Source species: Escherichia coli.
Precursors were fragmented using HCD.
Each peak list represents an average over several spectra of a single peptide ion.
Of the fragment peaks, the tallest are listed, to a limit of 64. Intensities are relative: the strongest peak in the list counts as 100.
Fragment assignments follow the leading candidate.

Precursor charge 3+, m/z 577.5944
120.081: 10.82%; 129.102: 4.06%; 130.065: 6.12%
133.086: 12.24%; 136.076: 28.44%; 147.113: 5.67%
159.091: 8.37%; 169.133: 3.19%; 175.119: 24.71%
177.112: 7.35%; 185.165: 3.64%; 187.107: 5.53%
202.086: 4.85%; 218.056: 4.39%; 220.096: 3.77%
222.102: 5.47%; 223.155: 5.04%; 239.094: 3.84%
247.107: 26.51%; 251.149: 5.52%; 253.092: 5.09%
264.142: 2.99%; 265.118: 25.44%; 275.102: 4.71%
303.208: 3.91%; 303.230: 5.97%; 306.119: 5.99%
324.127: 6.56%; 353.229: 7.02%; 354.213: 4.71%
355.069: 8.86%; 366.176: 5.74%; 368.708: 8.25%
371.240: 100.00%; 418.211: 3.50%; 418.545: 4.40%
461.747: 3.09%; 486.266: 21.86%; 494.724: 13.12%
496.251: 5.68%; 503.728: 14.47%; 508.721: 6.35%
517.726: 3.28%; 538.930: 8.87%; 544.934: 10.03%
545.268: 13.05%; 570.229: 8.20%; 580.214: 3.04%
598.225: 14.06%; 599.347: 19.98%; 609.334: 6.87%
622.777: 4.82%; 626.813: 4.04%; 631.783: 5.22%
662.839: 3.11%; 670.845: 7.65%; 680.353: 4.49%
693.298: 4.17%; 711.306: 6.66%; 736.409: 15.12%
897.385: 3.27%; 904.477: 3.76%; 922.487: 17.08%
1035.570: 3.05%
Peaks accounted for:
175.119	y1 +R
371.240	y3 +PV
486.266	y4 +D
599.347	y5 +I
736.409	y6 +H
368.708	y6 2+
922.487	y7 +W
461.747	y7 2+
1035.570	y8 +I
353.229	y3-H2O
354.213	y3-NH3
904.477	y7-H2O
275.102	b2-H2O
265.118	a2
544.934	parent-H3PO4 3+
223.155	internal HI-CO
251.149	internal HI
366.176	internal HID
136.076	immonium Y
159.091	immonium W
545.268	parent-H3PO4 3+ M+1
Top candidate: EYADH(ph)IWHIDPVR
Assignment confidence: near certain, 99%
Cleavages seen: 7 of 12
Source protein: Glycogen phosphorylase (glgP, P0AC86)
Organism: Escherichia coli
Order not fixed by the main ion series: E1-H5, P11-V12